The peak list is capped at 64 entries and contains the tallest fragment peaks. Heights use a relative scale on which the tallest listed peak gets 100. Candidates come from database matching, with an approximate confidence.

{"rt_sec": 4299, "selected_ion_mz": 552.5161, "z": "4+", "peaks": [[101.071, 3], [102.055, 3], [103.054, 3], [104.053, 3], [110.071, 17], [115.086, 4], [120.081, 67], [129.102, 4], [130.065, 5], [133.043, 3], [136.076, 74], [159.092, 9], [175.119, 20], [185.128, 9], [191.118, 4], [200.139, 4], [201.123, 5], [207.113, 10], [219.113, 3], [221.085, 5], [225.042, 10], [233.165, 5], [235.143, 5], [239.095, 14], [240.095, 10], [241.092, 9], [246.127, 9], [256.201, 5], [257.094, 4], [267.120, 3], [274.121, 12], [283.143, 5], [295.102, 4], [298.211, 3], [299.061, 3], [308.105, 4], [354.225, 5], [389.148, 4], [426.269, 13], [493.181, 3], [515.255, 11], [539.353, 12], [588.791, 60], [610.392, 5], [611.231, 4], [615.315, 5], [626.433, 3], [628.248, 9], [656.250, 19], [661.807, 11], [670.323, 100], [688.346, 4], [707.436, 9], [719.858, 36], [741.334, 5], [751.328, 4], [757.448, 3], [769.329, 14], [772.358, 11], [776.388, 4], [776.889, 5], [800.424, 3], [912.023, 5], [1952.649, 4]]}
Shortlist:
1) FC[+57.0215]GAGYLVYFTRPMTMHR: secure, 99%
Molecular formula: C100H147N27O24S3 | Matched intensity: 63% | Source protein: GATOR2 complex protein WDR59 (WDR59, Q6PJI9) | Residues: 544-561 | Taxon: Homo sapiens | Residues whose order the peaks leave open: F1-C2, G3-G5, T11-R12, P13-H17
Labelled peaks:
| m/z | ion |
|---|---|
| 104.05 | imm M |
| 110.07 | imm H |
| 120.08 | imm F |
| 133.04 | imm C(cam) |
| 136.08 | imm Y |
| 175.12 | y1 |
| 308.11 | b2 |
| 493.18 | b5 |
| 515.26 | y8²⁺ |
| 588.79 | y9²⁺ |
| 656.25 | b6 |
| 661.81 | y10-NH3²⁺ |
| 670.32 | y10²⁺ |
| 719.86 | y11²⁺ |
| 741.33 | a7 |
| 751.33 | b7-H2O |
| 769.33 | b7 |
| 772.36 | y6 |

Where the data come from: Origin (species): Homo sapiens. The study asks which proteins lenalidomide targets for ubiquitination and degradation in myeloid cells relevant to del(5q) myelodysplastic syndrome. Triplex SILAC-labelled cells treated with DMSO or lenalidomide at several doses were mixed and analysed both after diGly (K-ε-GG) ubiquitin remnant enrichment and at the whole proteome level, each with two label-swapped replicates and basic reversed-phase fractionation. The sample: extract: diGly (K-epsilon-GG) ubiquitin remnant enrichment; method: triplex SILAC (light/medium/heavy), basic reversed-phase fractionation, Q Exactive; silac mix: light DMSO, medium lenalidomide 1 uM, heavy lenalidomide 10 uM; fraction: 5. The peptides come from proteins digested with trypsin. Which fragmentation method? HCD.